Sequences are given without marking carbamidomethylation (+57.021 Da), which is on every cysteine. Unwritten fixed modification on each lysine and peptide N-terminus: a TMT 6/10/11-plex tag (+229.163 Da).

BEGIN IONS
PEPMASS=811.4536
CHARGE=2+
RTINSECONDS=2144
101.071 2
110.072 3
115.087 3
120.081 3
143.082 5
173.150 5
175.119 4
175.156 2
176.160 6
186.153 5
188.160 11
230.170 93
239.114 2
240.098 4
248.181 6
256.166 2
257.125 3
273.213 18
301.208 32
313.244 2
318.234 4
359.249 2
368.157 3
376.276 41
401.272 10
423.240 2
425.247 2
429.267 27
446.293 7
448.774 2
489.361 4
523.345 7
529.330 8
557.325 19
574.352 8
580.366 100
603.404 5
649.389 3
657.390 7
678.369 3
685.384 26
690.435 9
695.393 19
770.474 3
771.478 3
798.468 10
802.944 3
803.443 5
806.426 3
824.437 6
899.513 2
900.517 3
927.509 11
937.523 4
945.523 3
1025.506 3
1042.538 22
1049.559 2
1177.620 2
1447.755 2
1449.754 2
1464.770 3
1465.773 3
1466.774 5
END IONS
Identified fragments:
m/z 376.276: y1
m/z 523.345: y2
m/z 580.366: y3
m/z 695.393: y4
m/z 824.437: y5
m/z 937.523: y6
m/z 301.208: b1
m/z 429.267: b2
m/z 557.325: b3
m/z 685.384: b4
m/z 798.468: b5
m/z 927.509: b6
m/z 1042.538: b7
m/z 359.249: y1-NH3
m/z 678.369: y4-NH3
m/z 806.426: y5-H2O
m/z 1025.506: b7-NH3
m/z 273.213: a1
m/z 401.272: a2
m/z 529.330: a3
m/z 657.390: a4
m/z 770.474: a5
m/z 899.513: a6
m/z 802.944: prec-NH3^2
m/z 257.125: QQ internal
m/z 101.071: imm Q
m/z 120.081: imm F
m/z 230.170: tag ion
m/z 771.478: a5 M+1
m/z 803.443: prec-NH3^2 M+1
m/z 900.517: a6 M+1
Proposed peptides:
  AQQQLEN[Deamidated]GFK - 99%
Modifications: deamidation on N7
Elemental formula: C66[13C]8H118N16[15N]2O22
Calculated mass: 1620.8877 Da
Explained intensity: 79%
Taxon: Mus musculus
Precursor neutral mass: 1620.893 Da

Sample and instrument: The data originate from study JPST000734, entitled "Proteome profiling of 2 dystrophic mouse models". Taxon: Mus musculus. Conditions of this sample: strain: C57BL/6 background; material: tibialis anterior muscle; health: mixed: healthy and Duchenne muscular dystrophy models; time: 16 weeks of age; multiplexed genotypes: wild type, mdx, mdx52 (3 mice each); fraction: IEF fraction 34. The digesting enzyme was trypsin. The instrument in this experiment was Q Exactive; ions were fragmented by HCD.